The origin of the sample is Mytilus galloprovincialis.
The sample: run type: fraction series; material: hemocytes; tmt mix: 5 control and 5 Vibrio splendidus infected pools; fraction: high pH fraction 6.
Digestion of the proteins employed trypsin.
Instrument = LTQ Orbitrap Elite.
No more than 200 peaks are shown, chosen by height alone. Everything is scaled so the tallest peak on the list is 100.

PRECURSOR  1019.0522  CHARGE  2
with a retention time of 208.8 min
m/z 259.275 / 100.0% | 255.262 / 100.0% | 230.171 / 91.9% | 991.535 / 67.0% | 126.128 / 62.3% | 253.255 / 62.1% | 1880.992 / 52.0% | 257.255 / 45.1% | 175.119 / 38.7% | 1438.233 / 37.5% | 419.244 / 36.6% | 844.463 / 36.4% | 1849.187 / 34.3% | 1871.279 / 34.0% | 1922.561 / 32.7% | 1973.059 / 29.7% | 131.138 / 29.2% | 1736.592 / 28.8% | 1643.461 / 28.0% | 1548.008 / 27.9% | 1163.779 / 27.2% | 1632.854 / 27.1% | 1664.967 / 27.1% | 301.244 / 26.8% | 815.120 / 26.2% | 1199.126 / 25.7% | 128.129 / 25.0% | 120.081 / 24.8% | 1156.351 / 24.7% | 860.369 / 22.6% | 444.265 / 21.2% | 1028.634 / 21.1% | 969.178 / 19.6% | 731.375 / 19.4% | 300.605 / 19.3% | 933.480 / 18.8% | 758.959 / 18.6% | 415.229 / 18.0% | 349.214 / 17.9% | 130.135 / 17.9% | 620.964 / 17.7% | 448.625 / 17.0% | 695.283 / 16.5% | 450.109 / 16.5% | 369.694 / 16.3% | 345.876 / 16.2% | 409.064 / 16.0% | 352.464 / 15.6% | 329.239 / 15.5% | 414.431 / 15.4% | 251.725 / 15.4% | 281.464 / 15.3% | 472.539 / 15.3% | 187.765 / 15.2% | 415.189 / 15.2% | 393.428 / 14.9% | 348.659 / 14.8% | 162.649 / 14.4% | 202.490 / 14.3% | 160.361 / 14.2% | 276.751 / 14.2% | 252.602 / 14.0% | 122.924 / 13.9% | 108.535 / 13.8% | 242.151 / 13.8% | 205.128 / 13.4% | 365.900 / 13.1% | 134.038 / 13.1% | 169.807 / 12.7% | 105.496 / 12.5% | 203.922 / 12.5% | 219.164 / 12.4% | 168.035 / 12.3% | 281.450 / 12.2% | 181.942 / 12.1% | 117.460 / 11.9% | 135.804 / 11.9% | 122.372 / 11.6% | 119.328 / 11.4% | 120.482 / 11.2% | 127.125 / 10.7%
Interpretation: [TMT6plex]-VDEASLFLLQASDMLR, firm, 99%
Modifications: a TMT 6/10/11-plex tag on the N-terminus; Monoisotopic mass: 2036.0815 Da; Precursor error: +4.1 ppm; Explained intensity: 27%; Bond coverage: 8 of 15; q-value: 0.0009; Organism: Mytilus galloprovincialis; Order taken from the database: E3-S5, L9-D13, M14-L15
Ion assignments:
120.08: F immonium
126.13: tag reporter
127.13: tag reporter
128.13: tag reporter
130.14: tag reporter
131.14: tag reporter
175.12: y1
230.17: whole tag
301.24: a1
329.24: b1
419.24: y3
444.27: b2
731.38: b5
844.46: b6
933.48: y8
991.54: b7